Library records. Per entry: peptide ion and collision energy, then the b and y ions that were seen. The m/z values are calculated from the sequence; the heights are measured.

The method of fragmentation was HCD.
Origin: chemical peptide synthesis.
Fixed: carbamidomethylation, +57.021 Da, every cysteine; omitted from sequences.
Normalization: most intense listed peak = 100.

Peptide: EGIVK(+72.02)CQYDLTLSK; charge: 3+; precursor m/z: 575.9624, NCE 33
147.113 37 y1
187.071 9 b2
300.155 100 b3
484.258 14 y8++
525.750 7 b8++
967.509 22 y8
1050.492 11 b8

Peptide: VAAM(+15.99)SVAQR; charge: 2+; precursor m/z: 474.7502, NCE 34
171.113 53 b2
175.119 24 y1
242.150 26 b3
354.179 12 y6++
374.215 30 y3
473.283 20 y4
560.315 100 y5
707.350 27 y6
778.388 47 y7
849.425 20 y8

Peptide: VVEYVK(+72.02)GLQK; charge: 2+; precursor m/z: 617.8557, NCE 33
147.113 20 y1
199.144 63 b2
275.171 16 y2
328.187 23 b3
372.734 4 y6++
388.255 11 y3
445.277 54 y4
454.266 3 y7++
491.250 10 b4
590.318 3 b5
645.393 65 y5
744.461 45 y6
907.525 57 y7
1036.567 100 y8
1135.636 14 y9

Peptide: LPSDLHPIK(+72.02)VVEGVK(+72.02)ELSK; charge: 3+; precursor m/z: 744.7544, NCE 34
147.113 22 y1
211.144 24 b2
234.145 29 y2
347.229 26 y3
413.203 15 b4
476.271 19 y4
481.264 38 y8++
530.798 21 y9++
537.303 40 b9++
663.346 25 b6
676.388 42 y5
760.399 21 b7
832.477 65 y7
943.517 13 b16++
961.520 89 y8
1011.560 12 y17++
1060.086 22 y18++
1060.589 100 y9
1073.599 12 b9
1159.657 66 y10
1172.667 15 b10
1359.773 13 y11
1569.910 36 y13

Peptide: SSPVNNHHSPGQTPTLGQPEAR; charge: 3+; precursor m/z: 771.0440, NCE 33
175.071 7 b2
175.119 16 y1
246.156 12 y2
472.251 15 y4
484.762 22 y9++
600.310 6 y5
621.784 7 b12++
657.331 29 y6
672.308 8 b13++
736.337 6 b7
770.416 23 y7
871.463 18 y8
960.428 15 b9
968.516 100 y9
1069.030 5 y20++
1069.564 17 y10
1242.561 4 b12
1351.696 7 y13

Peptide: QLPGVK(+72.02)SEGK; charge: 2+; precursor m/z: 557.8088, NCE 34
147.113 6 y1
204.134 9 y2
242.150 11 b2
333.177 2 y3
339.203 1 b3
388.711 1 y7++
420.209 10 y4
437.237 71 y8++
493.779 1 y9++
620.325 15 y5
719.393 7 y6
776.415 17 y7
873.468 100 y8
986.552 1 y9

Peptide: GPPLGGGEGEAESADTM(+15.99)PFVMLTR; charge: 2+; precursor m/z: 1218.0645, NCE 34
155.081 84 b2
175.119 100 y1
252.134 45 b3
863.481 56 y7

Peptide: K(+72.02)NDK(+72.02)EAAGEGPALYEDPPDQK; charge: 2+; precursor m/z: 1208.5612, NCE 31
147.113 1 y1
275.171 7 y2
315.166 10 b2
430.193 8 b3
487.251 15 y4
584.304 100 y5
630.309 11 b4
699.331 14 y6
759.352 13 b5
828.373 8 y7
830.389 6 b6
901.426 5 b7
991.437 2 y8
1071.479 1 b19++
1104.521 2 y9
1135.508 1 b20++
1272.611 2 y11
1329.632 6 y12
1458.675 2 y13
1515.696 2 y14
1586.733 3 y15
1657.770 4 y16
1786.813 2 y17
1832.818 1 b16

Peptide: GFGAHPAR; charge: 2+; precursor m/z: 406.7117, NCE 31
175.119 32 y1
205.097 18 b2
240.638 24 y4++
246.156 4 y2
262.119 20 b3
276.156 9 y5++
304.667 28 y6++
343.209 100 y3
378.201 20 y7++
470.215 11 b5
480.268 29 y4
551.305 10 y5
608.326 56 y6
638.305 1 b7

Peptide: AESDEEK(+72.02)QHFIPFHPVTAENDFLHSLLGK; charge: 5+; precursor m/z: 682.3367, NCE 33
147.113 37 y1
201.087 100 b2
204.134 42 y2
317.218 18 y3
327.700 26 y6++
430.302 12 y4
457.777 17 y8++
517.334 34 y5
547.626 27 y15+++
572.311 11 y10++
636.833 9 y11++
642.335 18 y17+++
654.393 46 y6
674.686 32 y18+++
688.994 11 b17+++
722.875 30 y13++
767.477 19 y7
772.409 15 y14++
807.090 11 y21+++
820.936 57 y15++
914.546 15 y8
1011.526 11 y18++
1143.616 13 y10
1343.695 12 y12
1444.743 14 y13
1640.864 8 y15